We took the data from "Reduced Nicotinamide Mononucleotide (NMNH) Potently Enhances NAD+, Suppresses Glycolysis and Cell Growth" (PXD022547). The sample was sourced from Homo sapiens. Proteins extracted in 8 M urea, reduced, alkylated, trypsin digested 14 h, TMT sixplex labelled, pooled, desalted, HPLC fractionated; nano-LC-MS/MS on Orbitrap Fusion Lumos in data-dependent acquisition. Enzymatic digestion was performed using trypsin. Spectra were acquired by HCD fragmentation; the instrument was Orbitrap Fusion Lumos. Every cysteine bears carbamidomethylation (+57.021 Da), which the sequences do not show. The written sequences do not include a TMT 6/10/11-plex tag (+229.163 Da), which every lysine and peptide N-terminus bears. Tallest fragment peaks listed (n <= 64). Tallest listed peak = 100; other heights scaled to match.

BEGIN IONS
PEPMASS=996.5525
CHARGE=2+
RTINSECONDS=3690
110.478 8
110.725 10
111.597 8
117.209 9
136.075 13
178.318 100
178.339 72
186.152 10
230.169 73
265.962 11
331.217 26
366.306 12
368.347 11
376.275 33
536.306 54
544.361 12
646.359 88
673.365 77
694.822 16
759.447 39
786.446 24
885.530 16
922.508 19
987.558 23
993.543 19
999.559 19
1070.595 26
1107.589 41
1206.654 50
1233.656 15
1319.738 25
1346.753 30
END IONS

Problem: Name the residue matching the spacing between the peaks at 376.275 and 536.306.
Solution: Measured gap 160.031 versus residue mass 160.031: a match to cysteine (C) with carbamidomethylation.

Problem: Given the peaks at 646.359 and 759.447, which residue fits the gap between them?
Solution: A difference of 113.088 is observed; it matches leucine or isoleucine (L/I), residue mass 113.084.

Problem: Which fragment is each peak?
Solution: 376.275 (y1+), 536.306 (y2+), 673.365 (y3+), 786.446 (y4+), 999.559 (y6+), 1070.595 (y7+), 1233.656 (y8+), 1346.753 (y9+), 331.217 (b1+), 646.359 (b4+), 759.447 (b5+), 922.508 (b6+), 993.543 (b7+), 1107.589 (b8+), 1206.654 (b9+), 1319.738 (b10+), 136.075 (imm(Y)), 230.169 (whole tag)

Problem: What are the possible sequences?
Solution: TSLDLYANVIHCK, 99%

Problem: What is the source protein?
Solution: Isocitrate dehydrogenase [NAD] subunit gamma, mitochondrial (IDH3G, P51553), residues 137 to 149.

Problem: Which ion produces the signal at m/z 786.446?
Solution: Ion y4+ is the peak at m/z 786.446: the last 4 residues (IHCK), charge 1+.

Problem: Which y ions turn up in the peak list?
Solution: y1, y2, y3, y4, y6, y7, y8 and y9.